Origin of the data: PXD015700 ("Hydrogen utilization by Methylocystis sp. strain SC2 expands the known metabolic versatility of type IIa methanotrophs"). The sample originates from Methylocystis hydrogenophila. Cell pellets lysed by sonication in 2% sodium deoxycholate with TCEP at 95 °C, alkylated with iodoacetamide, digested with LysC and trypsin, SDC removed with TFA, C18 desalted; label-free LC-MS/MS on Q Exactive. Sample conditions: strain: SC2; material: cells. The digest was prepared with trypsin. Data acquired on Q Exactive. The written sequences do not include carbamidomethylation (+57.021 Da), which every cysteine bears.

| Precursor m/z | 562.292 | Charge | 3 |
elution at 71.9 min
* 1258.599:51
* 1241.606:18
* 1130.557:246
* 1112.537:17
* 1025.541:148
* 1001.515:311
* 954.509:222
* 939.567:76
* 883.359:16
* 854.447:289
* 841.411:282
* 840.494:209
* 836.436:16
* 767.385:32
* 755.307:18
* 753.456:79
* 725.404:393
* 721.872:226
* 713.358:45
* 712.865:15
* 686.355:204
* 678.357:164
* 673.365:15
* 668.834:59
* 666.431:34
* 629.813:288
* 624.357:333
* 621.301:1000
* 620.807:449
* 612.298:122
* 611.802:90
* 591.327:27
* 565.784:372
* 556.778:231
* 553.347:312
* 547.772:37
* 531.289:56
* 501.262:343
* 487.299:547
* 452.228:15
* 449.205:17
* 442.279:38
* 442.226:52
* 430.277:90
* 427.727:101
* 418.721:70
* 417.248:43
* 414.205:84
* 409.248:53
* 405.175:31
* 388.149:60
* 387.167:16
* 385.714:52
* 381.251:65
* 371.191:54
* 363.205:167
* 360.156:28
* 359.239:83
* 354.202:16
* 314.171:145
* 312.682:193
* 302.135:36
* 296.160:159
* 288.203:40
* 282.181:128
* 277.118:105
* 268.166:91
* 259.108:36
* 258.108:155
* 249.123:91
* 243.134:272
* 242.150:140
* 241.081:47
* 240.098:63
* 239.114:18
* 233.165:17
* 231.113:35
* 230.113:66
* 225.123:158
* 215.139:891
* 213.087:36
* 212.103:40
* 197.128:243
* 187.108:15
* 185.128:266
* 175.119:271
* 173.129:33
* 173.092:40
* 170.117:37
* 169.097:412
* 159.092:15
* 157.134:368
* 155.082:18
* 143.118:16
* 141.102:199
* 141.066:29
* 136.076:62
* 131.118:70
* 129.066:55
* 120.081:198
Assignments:
* 621.301 = y11-NH3(2+)
* 215.139 = a2
* 487.299 = y5
* 620.807 = y11-H2O(2+)
* 725.404 = y7
* 565.784 = y10(2+)
* 157.134 = LA-CO internal
* 501.262 = y9(2+)
* 624.357 = y6
* 1001.515 = y9
* 854.447 = y8
* 629.813 = y11(2+)
* 243.134 = b2
* 175.119 = y1
* 185.128 = LA internal
* 1130.557 = y10
* 556.778 = y10-H2O(2+)
* 721.872 = y13(2+)
* 686.355 = y12(2+)
* 120.081 = immonium F
* 312.682 = y6(2+)
* 363.205 = y7(2+)
* 296.160 = b3-H2O
* 225.123 = b2-H2O
* 258.108 = QE internal
* 314.171 = b3
* 242.150 = LQ internal
* 277.118 = EF internal
* 427.727 = y8(2+)
* 249.123 = EF-CO internal
* 430.277 = y4
* 359.239 = y3
* 418.721 = y8-H2O(2+)
* 230.113 = QE-CO internal
* 240.098 = QE-H2O internal
* 129.066 = GA internal
* 371.191 = LQE internal
* 409.248 = b4-H2O
* 442.226 = ALQE internal
* 713.358 = y13-NH3(2+)
* 288.203 = y2
* 259.108 = EF-H2O internal
* 405.175 = QEF internal
* 239.114 = TH internal
* 1112.537 = y10-H2O
* 836.436 = y8-H2O
* 387.167 = QEF-H2O internal
* 354.202 = y7-H2O(2+)
* 712.865 = y13-H2O(2+)
First choice: ELALQEFETHGAALR
Posterior probability: 0.99
Chemical formula: C74H117N21O24
Cleavages seen: 13 of 14
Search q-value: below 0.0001
Order taken from the database: E1-L2